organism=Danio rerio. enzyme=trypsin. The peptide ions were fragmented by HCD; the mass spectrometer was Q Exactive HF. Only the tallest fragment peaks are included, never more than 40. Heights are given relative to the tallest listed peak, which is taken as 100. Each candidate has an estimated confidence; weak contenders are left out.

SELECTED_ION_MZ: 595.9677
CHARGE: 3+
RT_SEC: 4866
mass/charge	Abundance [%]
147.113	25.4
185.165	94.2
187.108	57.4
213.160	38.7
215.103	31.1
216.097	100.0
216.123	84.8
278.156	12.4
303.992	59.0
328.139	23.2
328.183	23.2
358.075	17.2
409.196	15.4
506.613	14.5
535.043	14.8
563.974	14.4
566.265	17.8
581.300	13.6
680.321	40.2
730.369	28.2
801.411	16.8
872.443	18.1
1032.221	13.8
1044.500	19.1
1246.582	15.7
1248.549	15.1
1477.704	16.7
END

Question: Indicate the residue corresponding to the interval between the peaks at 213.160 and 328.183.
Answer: Observed difference: 115.023. Matching residue: aspartate (D). Residue mass: 115.027.

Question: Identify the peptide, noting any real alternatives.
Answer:
  LVDVLDSGDAAHLAMMK (99%)

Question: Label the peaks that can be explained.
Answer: y1+ at 147.113, a2+ at 185.165, int(VD-CO) at 187.108, b2+ at 213.160, int(VD) at 215.103, y2+ at 278.156, b3+ at 328.183, y3+ at 409.196, y11++ at 566.265, y13++ at 680.321, y6+ at 730.369, y7+ at 801.411, y8+ at 872.443, y10+ at 1044.500

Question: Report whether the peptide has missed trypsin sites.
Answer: Count: 0.